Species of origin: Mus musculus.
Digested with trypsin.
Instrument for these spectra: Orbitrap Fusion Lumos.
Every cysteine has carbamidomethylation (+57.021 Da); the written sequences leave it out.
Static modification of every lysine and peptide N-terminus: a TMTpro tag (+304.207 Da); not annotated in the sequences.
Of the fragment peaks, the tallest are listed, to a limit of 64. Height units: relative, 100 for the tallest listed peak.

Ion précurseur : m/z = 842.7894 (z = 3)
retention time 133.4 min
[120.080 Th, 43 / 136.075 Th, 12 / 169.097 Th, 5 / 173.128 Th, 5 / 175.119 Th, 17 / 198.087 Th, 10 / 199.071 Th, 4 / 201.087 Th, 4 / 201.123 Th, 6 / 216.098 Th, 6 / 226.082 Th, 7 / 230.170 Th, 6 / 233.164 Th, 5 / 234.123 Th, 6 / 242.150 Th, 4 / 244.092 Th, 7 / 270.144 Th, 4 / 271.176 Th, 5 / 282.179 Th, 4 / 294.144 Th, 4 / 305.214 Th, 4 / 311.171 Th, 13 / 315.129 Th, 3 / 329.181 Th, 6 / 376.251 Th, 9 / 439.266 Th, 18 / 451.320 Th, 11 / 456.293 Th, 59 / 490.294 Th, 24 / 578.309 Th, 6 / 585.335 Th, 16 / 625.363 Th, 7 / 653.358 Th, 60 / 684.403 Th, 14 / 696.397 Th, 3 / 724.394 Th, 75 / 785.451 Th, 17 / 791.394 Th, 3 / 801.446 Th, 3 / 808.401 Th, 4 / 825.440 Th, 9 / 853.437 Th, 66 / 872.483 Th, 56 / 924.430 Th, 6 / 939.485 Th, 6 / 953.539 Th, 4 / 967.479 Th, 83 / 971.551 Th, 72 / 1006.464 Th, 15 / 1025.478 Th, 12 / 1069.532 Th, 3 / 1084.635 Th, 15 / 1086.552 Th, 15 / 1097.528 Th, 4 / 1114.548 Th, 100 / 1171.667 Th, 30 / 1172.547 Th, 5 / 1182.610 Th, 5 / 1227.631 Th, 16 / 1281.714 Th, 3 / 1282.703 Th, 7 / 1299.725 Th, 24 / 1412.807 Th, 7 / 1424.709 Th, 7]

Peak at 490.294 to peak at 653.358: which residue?
gap=163.064; residue=tyrosine (Y); residue mass=163.063

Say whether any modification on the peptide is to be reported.
No.

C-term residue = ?
R, that is, arginine.

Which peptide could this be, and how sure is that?
ANYAENFIQSIVSTVEPALR
Assignment confidence: 99%

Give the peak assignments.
{"y(1)": 175.119, "y(4)": 456.293, "y(5)": 585.335, "y(6)": 684.403, "y(7)": 785.451, "y(8)": 872.483, "y(9)": 971.551, "y(10)": 1084.635, "y(11)": 1171.667, "y(12)": 1299.725, "y(13)": 1412.807, "b(1)": 376.251, "b(2)": 490.294, "b(3)": 653.358, "b(4)": 724.394, "b(5)": 853.437, "b(6)": 967.479, "b(7)": 1114.548, "b(8)": 1227.631, "y(2)-NH3": 271.176, "y(4)-NH3": 439.266, "y(9)-H2O": 953.539, "y(12)-H2O": 1281.714, "y(12)-NH3": 1282.703, "b(7)-NH3": 1097.528, "b(10)-H2O": 1424.709, "a(3)": 625.363, "a(4)": 696.397, "a(5)": 825.440, "a(6)": 939.485, "a(7)": 1086.552, "int. PA": 169.097, "int. SI-CO": 173.128, "int. QS-H2O": 198.087, "int. AE": 201.087, "int. SI": 201.123, "int. QS": 216.098, "int. EN-H2O": 226.082, "int. IQ": 242.150, "int. EN": 244.092, "int. PAL": 282.179, "int. IQS-H2O": 311.171, "int. AEN": 315.129, "int. IQS": 329.181, "imm. F": 120.080, "imm. Y": 136.075, "tag ion": 305.214}

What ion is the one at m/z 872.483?
The ion at m/z 872.483 is y(8), corresponding to the last 8 residues (STVEPALR), charge 1+.